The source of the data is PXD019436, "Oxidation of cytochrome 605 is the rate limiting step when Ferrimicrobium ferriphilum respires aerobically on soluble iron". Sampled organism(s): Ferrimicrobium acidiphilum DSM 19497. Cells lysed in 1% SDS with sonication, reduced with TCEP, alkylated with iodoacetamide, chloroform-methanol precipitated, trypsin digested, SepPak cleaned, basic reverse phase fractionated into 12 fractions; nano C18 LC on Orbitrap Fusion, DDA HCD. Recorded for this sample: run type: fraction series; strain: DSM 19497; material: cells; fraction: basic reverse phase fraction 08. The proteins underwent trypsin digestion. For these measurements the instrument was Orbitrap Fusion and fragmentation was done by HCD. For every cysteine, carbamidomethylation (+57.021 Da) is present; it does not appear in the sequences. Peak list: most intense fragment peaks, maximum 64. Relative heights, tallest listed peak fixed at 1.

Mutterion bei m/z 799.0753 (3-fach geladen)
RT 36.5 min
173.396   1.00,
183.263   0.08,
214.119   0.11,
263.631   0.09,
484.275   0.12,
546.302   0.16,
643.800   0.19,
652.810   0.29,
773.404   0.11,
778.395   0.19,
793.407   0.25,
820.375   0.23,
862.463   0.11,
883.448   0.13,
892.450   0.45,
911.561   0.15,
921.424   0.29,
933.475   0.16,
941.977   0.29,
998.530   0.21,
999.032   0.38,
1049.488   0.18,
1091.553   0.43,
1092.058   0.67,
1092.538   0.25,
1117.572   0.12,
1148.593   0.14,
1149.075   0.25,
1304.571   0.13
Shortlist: {"VNGELVDISHTLDSQDDVALVR": "90%"}
PTMs: none | Theoretical neutral mass: 2394.2027 Da | Bond coverage: 7 of 21 | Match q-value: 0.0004 | From protein: Threonine--tRNA ligase (thrZ, A0A0D8FXE8) | Taxon: Ferrimicrobium acidiphilum | Measured neutral mass: 2394.204 Da | Order not fixed by the main ion series: G3-E4, D7-I8, S9-L12, D13-R22
Annotation: 214.119 b2 | 778.395 y14(2+) | 793.407 prec-NH3(3+) | 883.448 y16-H2O(2+) | 892.450 y16(2+) | 933.475 y17-NH3(2+) | 941.977 y17(2+) | 998.530 y18(2+) | 999.032 y18(2+) M+1 | 1091.553 y20(2+) | 1092.058 y20(2+) M+1 | 1117.572 y10 | 1148.593 y21(2+)